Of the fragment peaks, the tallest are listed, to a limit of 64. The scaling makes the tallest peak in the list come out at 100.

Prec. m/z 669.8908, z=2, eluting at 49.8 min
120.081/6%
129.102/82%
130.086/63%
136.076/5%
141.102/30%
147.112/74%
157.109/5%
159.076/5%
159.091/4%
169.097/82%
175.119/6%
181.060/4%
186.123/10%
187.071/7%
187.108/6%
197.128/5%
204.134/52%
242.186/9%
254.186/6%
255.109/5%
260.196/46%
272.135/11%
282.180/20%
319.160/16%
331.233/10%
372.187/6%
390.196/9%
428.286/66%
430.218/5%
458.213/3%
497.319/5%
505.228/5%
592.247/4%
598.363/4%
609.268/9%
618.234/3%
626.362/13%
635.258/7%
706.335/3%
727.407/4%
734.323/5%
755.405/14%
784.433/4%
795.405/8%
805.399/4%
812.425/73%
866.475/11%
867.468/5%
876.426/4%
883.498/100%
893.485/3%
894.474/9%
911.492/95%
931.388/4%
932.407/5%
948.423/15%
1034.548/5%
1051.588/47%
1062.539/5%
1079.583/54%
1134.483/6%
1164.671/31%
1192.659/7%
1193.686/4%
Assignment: RLLNEEGVPAIK
Assignment confidence: very strong
Next best: none
PTMs: none
Theoretical neutral mass: 1337.7667 Da
Bonds covered: 8 of 11
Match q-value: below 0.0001
Protein match: Na(+)-translocating NADH-quinone reductase subunit C (nqrC, B4EUT6)
Protein positions: 197-208
Protein's organism: Proteus mirabilis
Order taken from the database: R1-N4
Fragment matches:
147.112 y1
260.196 y2
331.233 y3
428.286 y4
497.319 b4
626.362 b5
755.405 b6
812.425 b7
911.492 b8
1079.583 b10
1192.659 b11
129.102 y1-H2O
130.086 y1-NH3
242.186 y2-H2O
795.405 b7-NH3
893.485 b8-H2O
894.474 b8-NH3
598.363 a5
727.407 a6
784.433 a7
883.498 a8
1051.588 a10
1164.671 a11
141.102 PA-CO internal
159.076 EG-CO internal
169.097 PA internal
187.071 EG internal
197.128 VP internal
282.180 PAI internal

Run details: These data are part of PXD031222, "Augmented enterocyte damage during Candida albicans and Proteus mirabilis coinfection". The study's record names Candida albicans and Proteus mirabilis HI4320. Sample conditions: strain: HI4320; medium: KBM cell culture medium; treatment: none (unconditioned medium); time: 5 h. Protease: trypsin. Spectra from Q Exactive HF.